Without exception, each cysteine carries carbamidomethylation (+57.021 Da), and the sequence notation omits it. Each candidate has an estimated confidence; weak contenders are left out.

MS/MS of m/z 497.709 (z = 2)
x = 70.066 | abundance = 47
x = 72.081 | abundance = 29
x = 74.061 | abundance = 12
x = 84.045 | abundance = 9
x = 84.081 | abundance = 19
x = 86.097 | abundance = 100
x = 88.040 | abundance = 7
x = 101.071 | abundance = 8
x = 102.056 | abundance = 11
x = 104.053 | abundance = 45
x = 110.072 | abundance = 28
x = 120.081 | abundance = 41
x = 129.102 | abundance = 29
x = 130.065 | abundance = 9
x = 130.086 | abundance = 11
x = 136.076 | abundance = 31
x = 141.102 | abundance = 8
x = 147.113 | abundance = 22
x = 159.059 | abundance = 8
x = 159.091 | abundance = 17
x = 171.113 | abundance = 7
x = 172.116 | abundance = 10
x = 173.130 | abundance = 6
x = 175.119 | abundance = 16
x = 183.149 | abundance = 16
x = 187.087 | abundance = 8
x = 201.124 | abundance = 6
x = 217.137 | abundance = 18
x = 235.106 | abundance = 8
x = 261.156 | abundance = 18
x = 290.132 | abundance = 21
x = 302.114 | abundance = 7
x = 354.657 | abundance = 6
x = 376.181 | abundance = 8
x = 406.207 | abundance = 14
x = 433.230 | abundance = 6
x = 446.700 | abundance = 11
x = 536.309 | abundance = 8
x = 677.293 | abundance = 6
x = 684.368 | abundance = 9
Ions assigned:
147.113	y1
261.156	y2
376.181	y3
677.293	y5
129.102	y1-H2O
130.086	y1-NH3
290.132	a2
84.081	K-NH3 immonium
88.040	D immonium
104.053	M immonium
159.091	W immonium
Candidate peptides:
  MWDWDNK 0.95
Formula: C45H59N11O13S
Explained intensity: 29%
Bond coverage: 4 of 6
Species: Caenorhabditis elegans
Measured neutral mass: 993.403 Da
Order not shown by the fragments: M1-W2, D3-W4

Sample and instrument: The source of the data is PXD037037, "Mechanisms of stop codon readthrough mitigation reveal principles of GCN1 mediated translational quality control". The study covers Caenorhabditis elegans and Homo sapiens. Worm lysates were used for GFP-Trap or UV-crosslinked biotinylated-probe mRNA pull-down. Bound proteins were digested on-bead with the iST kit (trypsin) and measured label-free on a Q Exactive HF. Protease: trypsin. Note that the data were acquired on Q Exactive HF with HCD fragmentation.